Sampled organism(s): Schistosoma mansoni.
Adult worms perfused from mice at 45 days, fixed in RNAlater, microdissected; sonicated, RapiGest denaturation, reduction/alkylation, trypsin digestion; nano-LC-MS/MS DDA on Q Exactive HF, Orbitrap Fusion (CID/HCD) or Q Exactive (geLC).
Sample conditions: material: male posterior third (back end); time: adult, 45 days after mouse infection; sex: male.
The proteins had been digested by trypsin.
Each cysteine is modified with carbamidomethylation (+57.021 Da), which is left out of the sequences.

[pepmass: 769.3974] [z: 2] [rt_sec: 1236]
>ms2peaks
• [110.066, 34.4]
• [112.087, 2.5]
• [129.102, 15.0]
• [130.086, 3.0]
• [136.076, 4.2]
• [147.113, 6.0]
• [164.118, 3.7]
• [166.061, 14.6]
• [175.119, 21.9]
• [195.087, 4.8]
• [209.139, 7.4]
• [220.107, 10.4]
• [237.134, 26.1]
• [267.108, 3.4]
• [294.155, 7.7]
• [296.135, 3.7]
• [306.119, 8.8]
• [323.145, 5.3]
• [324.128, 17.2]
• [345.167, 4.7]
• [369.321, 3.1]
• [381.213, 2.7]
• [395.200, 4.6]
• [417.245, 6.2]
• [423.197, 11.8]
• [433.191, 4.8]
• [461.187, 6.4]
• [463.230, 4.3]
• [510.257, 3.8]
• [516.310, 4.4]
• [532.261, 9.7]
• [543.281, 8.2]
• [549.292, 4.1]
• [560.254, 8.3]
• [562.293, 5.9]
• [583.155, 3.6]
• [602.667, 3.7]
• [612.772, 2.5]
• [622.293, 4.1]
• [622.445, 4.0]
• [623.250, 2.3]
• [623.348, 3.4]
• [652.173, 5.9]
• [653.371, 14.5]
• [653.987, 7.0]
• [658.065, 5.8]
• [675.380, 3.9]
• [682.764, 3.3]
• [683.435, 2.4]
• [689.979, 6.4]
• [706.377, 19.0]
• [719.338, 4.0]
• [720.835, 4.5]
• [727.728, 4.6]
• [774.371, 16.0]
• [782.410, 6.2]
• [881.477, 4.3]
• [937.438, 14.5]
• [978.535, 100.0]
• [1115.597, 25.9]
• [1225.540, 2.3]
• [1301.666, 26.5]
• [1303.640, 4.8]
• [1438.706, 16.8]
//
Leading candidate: VHGEHPVEHVIER
Match probability: 0.99
Could also be: none in contention
Monoisotopic mass: 1536.7797 Da; Error: +0.3 ppm; Explained intensity: 59%; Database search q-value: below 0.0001; From protein: threonine--tRNA ligase (A0A5K4F761); Residues: 697-709; Neutral mass: 1536.780 Da
Assigned peaks: {"112.087": "R-NH3 immonium", "175.119": "y_1", "195.087": "int HG", "209.139": "a_2", "237.134": "b_2", "267.108": "int EH", "294.155": "b_3", "306.119": "int HGE-H2O", "324.128": "int HGE", "395.200": "a_4", "417.245": "y_3", "423.197": "b_4", "461.187": "int HGEH", "463.230": "int EHPV", "516.310": "y_4", "532.261": "a_5", "549.292": "y_9-H2O^2+", "560.254": "b_5", "562.293": "int PVEHV", "653.371": "y_5", "675.380": "int PVEHVI", "782.410": "y_6", "881.477": "y_7", "978.535": "y_8", "1115.597": "y_9", "1301.666": "y_11", "1438.706": "y_12"}